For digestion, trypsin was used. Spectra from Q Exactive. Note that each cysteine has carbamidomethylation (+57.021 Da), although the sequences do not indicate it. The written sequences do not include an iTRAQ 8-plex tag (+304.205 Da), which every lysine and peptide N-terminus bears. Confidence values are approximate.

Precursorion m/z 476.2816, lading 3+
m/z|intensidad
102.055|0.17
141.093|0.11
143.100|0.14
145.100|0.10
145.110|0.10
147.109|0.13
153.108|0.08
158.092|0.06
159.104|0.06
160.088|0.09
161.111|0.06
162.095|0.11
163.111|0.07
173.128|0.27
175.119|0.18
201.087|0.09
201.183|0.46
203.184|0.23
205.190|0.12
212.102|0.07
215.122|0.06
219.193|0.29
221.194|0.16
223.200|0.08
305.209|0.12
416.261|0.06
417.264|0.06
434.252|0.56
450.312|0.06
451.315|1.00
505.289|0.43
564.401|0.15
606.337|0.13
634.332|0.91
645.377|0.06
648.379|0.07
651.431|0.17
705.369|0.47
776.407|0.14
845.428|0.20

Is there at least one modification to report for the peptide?
No modifications to list.

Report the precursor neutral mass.
By the relation M = (m/z − 1.00728) × 3, M is 1425.823 Da.

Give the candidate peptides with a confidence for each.
EAEAASIK
Probability: 0.99

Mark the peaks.
451.315: y1+
634.332: b3+
434.252: b1+
705.369: b4+
505.289: b2+
845.428: b6-H2O+
651.431: y3+
102.055: E immonium
564.401: y2+
776.407: b5+
606.337: a3+
305.209: cleaved tag
201.087: internal-AE

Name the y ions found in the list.
y1, y2 and y3.

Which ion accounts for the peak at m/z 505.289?
m/z 505.289 is b2+: the first 2 residues (EA), charge 1+.

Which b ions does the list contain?
b1, b2, b3, b4 and b5.